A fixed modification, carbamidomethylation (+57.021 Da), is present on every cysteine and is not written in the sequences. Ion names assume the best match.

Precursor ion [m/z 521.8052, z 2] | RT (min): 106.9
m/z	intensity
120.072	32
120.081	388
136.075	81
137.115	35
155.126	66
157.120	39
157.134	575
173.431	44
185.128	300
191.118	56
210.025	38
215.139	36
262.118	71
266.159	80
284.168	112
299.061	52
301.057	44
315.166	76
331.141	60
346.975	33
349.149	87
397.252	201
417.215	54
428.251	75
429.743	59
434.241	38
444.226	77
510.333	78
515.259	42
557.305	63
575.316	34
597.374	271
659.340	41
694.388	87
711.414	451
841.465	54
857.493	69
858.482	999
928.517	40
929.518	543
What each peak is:
* 858.482 = y7
* 157.134 = a2
* 929.518 = y8
* 711.414 = y6
* 120.081 = immonium F
* 185.128 = b2
* 597.374 = y5
* 397.252 = y3
* 284.168 = y2
* 349.149 = internal FNS
* 694.388 = y6-17
* 266.159 = y2-18
* 510.333 = y4
* 315.166 = internal NSL
* 428.251 = internal NSLL
* 262.118 = internal FN
* 155.126 = y1
* 331.141 = internal FNS-18
* 429.743 = y7(2+)
* 841.465 = y7-17
* 515.259 = b5-18
* 137.115 = y1-18
Peptide: LAFNSLLEK(+8) (99%)
Precursor error: +0.8 ppm; Intensity explained: 84%; Bond coverage: 8 of 8; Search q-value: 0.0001; Protein match: Pre-mRNA-processing factor 40 homolog A (PRPF40A, O75400); Organism: Homo sapiens

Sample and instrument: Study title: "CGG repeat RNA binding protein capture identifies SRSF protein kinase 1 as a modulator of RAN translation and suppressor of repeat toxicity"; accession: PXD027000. The sample derives from Homo sapiens. Conditions of this sample: strain: HEK293T; material: cells; extract: FLAG pull-down of PP7-tagged RNA. The peptides result from digestion with trypsin. Fragmentation by HCD; spectra measured on Orbitrap Fusion.